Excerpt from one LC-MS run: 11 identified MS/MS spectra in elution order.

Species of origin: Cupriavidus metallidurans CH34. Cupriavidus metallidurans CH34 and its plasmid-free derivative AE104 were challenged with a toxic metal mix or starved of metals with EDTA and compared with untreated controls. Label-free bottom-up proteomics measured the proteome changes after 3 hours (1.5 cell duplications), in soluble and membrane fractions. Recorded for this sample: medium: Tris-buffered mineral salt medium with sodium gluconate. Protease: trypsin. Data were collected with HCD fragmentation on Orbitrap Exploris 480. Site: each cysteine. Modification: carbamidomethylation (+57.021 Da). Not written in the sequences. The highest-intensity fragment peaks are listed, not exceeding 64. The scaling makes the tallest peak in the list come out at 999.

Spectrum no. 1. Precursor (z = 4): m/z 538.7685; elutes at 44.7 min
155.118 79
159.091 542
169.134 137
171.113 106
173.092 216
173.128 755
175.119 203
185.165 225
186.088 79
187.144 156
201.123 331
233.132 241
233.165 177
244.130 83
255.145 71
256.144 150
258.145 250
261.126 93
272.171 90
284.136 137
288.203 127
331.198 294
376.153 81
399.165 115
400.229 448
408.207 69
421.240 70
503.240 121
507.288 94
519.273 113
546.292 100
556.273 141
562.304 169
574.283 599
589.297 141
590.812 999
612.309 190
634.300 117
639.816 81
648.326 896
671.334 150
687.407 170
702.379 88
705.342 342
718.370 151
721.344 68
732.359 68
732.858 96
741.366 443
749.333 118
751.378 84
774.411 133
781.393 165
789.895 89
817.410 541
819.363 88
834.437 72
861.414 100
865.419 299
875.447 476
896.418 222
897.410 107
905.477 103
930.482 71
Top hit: KASSEAPWDGGGQIRPDQPR, probability 0.99
Share of listed intensity explained: 43%
Neutral mass: 2151.045 Da
Ions assigned: 159.091 W immonium, 175.119 y1, 186.088 int(GQ), 255.145 y2-NH3, 272.171 y2, 399.165 int(PWD), 400.229 y3, 503.240 b5, 546.292 a6, 556.273 b6-H2O, 562.304 y10^2, 574.283 b6, 590.812 y11^2, 612.309 y5, 639.816 y12-NH3^2, 648.326 y12^2, 671.334 b7, 732.359 y13-H2O^2, 732.858 y13-NH3^2, 741.366 y13^2, 751.378 y6-NH3, 789.895 y14^2
Probably co-isolated: M(ox)IDIVEEGR (2+, m/z 539.27): 261.126 b2, 376.153 b3, 589.297 y5, 702.379 y6, 817.410 y7, 930.482 y8

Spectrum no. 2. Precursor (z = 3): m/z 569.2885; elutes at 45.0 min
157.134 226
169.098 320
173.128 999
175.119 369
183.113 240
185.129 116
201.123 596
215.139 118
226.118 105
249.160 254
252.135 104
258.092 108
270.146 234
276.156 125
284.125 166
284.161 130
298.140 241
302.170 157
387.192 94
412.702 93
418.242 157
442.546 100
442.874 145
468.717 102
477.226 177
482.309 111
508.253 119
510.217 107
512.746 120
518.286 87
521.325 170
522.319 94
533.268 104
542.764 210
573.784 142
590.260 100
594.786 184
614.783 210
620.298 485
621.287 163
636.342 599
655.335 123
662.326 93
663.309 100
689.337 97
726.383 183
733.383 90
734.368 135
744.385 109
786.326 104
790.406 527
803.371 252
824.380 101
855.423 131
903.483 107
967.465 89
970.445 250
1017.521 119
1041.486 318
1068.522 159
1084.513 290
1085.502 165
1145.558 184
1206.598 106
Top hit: KNEMSVNIGISDKDR, probability 0.99
Share of listed intensity explained: 19%
Neutral mass: 1704.844 Da
Ions assigned: 175.119 y1, 226.118 b2-NH3, 387.192 y7-NH3^2, 418.242 y3, 533.268 y4, 590.260 b5, 620.298 y5, 733.383 y6, 790.406 y7, 803.371 b7, 903.483 y8

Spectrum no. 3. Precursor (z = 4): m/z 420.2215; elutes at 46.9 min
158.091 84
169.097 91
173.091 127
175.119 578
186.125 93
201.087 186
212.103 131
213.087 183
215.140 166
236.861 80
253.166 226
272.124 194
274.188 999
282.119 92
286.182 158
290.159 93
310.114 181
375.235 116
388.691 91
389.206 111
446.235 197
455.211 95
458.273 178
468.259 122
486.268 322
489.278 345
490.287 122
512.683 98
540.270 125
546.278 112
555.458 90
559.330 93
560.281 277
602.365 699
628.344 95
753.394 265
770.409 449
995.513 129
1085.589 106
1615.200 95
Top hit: LRESLGDHPNLGDVR, probability 0.99
Share of listed intensity explained: 54%
Neutral mass: 1676.857 Da
Ions assigned: 158.091 y1-NH3, 175.119 y1, 212.103 int(PN), 253.166 b2-NH3, 272.124 int(GDV), 274.188 y2, 310.114 int(GDH), 446.235 y4, 458.273 a4, 468.259 b4-H2O, 486.268 b4, 540.270 y10^2, 560.281 b10^2, 753.394 b7-H2O, 770.409 y7

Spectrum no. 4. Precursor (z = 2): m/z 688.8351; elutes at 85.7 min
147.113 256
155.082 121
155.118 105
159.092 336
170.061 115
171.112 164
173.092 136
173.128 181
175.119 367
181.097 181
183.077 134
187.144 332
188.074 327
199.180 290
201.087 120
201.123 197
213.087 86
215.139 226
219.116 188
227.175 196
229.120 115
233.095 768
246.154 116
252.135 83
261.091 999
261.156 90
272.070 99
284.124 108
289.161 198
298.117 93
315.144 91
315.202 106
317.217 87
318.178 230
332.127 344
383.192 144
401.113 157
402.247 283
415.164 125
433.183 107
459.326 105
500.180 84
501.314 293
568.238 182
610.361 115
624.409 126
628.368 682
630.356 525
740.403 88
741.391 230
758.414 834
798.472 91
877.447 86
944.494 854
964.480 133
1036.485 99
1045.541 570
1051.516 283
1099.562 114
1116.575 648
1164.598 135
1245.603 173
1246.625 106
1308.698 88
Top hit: MEATWQEVLNR, probability 0.99
Share of listed intensity explained: 56%
Neutral mass: 1375.656 Da
Ions assigned: 155.082 int(AT-H2O), 159.092 W immonium, 173.092 int(AT), 175.119 y1, 183.077 int(EA-H2O), 201.087 int(EA), 201.123 int(EV-CO), 229.120 int(EV), 233.095 a2, 261.091 b2, 289.161 y2, 315.144 int(WQ), 332.127 b3, 402.247 y3, 415.164 b4-H2O, 501.314 y4, 630.356 y5, 740.403 y6-H2O, 741.391 y6-NH3, 758.414 y6, 944.494 y7, 1045.541 y8, 1099.562 y9-NH3, 1116.575 y9

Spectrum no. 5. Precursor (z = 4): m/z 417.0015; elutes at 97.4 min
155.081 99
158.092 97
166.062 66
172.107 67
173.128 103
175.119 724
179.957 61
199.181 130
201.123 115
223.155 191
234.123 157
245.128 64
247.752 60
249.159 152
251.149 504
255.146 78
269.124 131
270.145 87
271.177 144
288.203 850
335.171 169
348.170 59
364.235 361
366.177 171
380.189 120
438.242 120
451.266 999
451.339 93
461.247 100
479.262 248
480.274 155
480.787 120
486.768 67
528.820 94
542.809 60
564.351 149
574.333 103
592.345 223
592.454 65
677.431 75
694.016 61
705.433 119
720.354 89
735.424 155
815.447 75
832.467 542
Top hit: LLHLDIKPGNIYLR, probability 0.99
Share of listed intensity explained: 77%
Neutral mass: 1663.977 Da
Ions assigned: 155.081 int(PG), 158.092 y1-NH3, 175.119 y1, 199.181 a2, 223.155 int(LH-CO), 251.149 int(LH), 269.124 int(PGN), 271.177 y2-NH3, 288.203 y2, 364.235 b3, 366.177 int(HLD), 451.266 y3, 479.262 int(LHLD), 480.274 y12^3, 480.787 y8^2, 528.820 y9-NH3^2, 542.809 b10-NH3^2, 564.351 y4, 574.333 b5-H2O, 592.345 b5, 677.431 a6, 705.433 b6, 735.424 y6, 815.447 y7-NH3, 832.467 y7

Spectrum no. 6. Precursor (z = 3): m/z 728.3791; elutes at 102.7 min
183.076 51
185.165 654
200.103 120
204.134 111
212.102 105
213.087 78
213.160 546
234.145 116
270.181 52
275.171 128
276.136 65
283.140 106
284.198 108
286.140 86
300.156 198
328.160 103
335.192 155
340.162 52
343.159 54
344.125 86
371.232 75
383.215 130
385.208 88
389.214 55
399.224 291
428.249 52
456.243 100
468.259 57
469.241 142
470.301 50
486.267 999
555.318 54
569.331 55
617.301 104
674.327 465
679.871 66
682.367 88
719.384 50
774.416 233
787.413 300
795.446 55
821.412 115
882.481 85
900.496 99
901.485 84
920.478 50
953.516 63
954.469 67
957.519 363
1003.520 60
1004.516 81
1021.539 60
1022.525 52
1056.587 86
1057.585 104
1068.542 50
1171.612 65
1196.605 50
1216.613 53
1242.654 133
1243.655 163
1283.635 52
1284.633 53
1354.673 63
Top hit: AQQLLFQASQDASIAIDHAR, probability 0.90
Share of listed intensity explained: 13%
Neutral mass: 2182.115 Da
Ions assigned: 183.076 b2-NH3, 200.103 b2, 328.160 b3, 383.215 y3, 468.259 y9-H2O^2, 682.367 y6, 795.446 y7, 882.481 y8, 900.496 b8, 953.516 y9, 1068.542 y10, 1196.605 y11, 1283.635 y12, 1284.633 b12-NH3, 1354.673 y13
Probably co-isolated: VLADVGLLGMPNAGK (2+, m/z 727.91): 204.134 y2, 213.160 b2, 275.171 y3, 284.198 b3, 389.214 y4, 399.224 b4, 486.267 y5, 555.318 b6, 674.327 y7, 787.413 y8, 957.519 y10, 1056.587 y11, 1171.612 y12, 1242.654 y13

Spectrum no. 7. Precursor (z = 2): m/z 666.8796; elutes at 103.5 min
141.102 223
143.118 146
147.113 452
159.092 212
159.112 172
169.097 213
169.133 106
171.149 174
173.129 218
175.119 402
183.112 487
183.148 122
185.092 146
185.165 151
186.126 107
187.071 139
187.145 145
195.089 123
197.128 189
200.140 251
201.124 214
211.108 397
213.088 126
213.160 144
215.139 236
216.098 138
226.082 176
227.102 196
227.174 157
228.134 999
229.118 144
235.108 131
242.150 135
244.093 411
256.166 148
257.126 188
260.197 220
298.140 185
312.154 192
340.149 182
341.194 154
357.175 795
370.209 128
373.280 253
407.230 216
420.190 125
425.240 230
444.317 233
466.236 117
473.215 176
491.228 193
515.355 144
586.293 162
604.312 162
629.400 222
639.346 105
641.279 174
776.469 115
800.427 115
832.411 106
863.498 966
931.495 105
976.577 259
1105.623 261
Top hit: LNEISFNAALLK, probability 0.99
Share of listed intensity explained: 44%
Neutral mass: 1331.745 Da
Ions assigned: 147.113 y1, 200.140 a2, 211.108 b2-NH3, 228.134 b2, 256.166 int(AAL), 257.126 int(NAA), 260.197 y2, 340.149 b3-NH3, 357.175 b3, 370.209 int(NAAL), 373.280 y3, 420.190 int(SFNA), 444.317 y4, 515.355 y5, 629.400 y6, 776.469 y7, 863.498 y8, 976.577 y9, 1105.623 y10

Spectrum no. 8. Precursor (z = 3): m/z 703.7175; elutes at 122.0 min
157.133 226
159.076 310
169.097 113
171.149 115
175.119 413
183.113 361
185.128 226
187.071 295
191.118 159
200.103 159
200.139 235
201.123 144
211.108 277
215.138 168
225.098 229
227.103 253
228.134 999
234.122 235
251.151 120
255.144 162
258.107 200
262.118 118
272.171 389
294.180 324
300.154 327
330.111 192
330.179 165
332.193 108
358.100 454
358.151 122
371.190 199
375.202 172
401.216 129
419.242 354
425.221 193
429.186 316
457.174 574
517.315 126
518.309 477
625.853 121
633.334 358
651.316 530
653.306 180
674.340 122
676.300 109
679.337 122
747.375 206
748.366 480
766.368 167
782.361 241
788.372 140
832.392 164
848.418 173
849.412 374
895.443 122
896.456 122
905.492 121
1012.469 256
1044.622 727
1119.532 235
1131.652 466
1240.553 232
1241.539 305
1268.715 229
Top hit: DAIALEDIHSPYANIIVVR, probability 0.90
Share of listed intensity explained: 20%
Neutral mass: 2108.131 Da
Ions assigned: 159.076 a2, 175.119 y1, 187.071 b2, 300.154 b3, 371.190 b4, 625.853 y11-H2O^2, 905.492 y16^2, 1044.622 y9, 1131.652 y10, 1268.715 y11

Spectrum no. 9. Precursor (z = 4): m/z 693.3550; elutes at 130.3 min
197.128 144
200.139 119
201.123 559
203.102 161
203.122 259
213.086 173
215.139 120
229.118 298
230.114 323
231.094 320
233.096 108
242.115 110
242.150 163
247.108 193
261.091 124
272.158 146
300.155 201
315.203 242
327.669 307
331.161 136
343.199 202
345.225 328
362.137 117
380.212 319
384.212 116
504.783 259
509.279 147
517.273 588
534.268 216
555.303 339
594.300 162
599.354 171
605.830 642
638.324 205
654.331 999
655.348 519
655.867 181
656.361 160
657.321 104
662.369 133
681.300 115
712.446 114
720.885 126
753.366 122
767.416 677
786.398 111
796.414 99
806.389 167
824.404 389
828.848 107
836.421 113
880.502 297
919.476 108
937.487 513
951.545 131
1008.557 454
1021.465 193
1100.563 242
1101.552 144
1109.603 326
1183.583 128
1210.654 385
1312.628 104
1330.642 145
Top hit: ALSQHTWLYTEMVTTGALLHGDVAR, probability 0.99
Share of listed intensity explained: 64%
Neutral mass: 2769.391 Da
Ions assigned: 201.123 int(LS), 203.102 int(TT), 230.114 int(TGA), 233.096 int(EM-CO), 242.150 int(GAL), 261.091 int(EM), 272.158 b3, 327.669 y6^2, 331.161 int(TTGA), 343.199 int(TGAL), 345.225 y3, 362.137 int(TEM), 384.212 y7^2, 504.783 y10^2, 517.273 y5, 555.303 y11^2, 605.830 y12^2, 638.324 b6, 654.331 y6, 720.885 y14^2, 767.416 y7, 796.414 a7, 806.389 b7-H2O, 824.404 b7, 880.502 y8, 919.476 b8-H2O, 937.487 b8, 951.545 y9, 1008.557 y10, 1109.603 y11, 1183.583 b10-H2O, 1210.654 y12, 1312.628 b11-H2O, 1330.642 b11

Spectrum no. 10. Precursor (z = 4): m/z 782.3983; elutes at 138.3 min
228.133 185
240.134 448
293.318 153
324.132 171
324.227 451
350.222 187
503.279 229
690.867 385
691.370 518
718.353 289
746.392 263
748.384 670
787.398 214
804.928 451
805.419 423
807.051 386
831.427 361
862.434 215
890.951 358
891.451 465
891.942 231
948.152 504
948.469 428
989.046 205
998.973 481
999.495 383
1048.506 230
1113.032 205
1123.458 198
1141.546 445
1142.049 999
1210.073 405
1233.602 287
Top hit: EGVPLLVHGEVTDGDIDIFDREAVFIDR, probability 0.90
Share of listed intensity explained: 65%
Neutral mass: 3125.564 Da
Ions assigned: 324.227 int(PLL), 503.279 y8^2, 690.867 y11^2, 691.370 y11^2 iso1, 748.384 y12^2, 804.928 y13^2, 807.051 y21^3, 831.427 y7-H2O, 862.434 y14^2, 890.951 y15^2, 891.451 y15^2 iso1, 948.469 y16^2, 998.973 y17^2, 1048.506 y18^2, 1113.032 y19^2, 1141.546 y20^2, 1142.049 y20^2 iso1, 1210.073 y21^2

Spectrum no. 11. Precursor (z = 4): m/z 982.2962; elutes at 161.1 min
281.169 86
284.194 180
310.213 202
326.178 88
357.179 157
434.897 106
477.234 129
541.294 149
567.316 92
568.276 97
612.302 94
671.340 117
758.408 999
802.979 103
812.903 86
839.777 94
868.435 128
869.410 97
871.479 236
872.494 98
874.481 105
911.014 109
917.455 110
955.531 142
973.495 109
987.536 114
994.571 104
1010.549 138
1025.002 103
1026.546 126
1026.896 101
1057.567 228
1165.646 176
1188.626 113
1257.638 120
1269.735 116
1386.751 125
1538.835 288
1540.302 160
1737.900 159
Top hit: ALVQEPVIPSGVIATAILAHHAPAALQAEWLPAIASGDK, probability 0.90
Share of listed intensity explained: 43%
Neutral mass: 3925.156 Da
Ions assigned: 284.194 b3, 477.234 y5, 541.294 b5, 758.408 y8, 871.479 y9, 973.495 y19^2, 1057.567 y10, 1257.638 y12, 1538.835 y31^2, 1737.900 y17